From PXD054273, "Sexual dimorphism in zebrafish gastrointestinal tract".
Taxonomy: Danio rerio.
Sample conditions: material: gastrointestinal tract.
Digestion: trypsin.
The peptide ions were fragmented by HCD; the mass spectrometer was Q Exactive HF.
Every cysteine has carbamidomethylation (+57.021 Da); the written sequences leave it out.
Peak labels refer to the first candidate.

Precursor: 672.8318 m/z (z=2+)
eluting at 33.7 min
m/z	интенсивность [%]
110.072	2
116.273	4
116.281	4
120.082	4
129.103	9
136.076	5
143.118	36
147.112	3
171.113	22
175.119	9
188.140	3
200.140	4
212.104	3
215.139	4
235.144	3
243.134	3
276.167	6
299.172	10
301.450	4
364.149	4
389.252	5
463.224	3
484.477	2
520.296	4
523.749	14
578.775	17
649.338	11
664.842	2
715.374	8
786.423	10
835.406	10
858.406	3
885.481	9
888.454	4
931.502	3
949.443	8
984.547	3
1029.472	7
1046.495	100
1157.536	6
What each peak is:
| m/z | ion |
|---|---|
| 143.118 | a2 |
| 171.113 | b2 |
| 175.119 | y1 |
| 212.104 | int PN |
| 215.139 | int TL |
| 299.172 | b3 |
| 389.252 | y3 |
| 520.296 | y4 |
| 523.749 | y9++ |
| 578.775 | y10-H2O++ |
| 649.338 | y5 |
| 835.406 | y7 |
| 949.443 | y8 |
| 1029.472 | y9-NH3 |
| 1046.495 | y9 |
| 1157.536 | y10-NH3 |
Candidate: GIQPNGEEMTLR [0.99]
Elemental formula: C55H93N17O20S | Calculated monoisotopic mass: 1343.6503 Da | Mass error: -1.0 ppm | Share of listed intensity explained: 71% | Bonds covered: 8 of 11 | Protein: E1 ubiquitin-activating enzyme (uba1, A0A8M2B975) | Observed mass: 1343.649 Da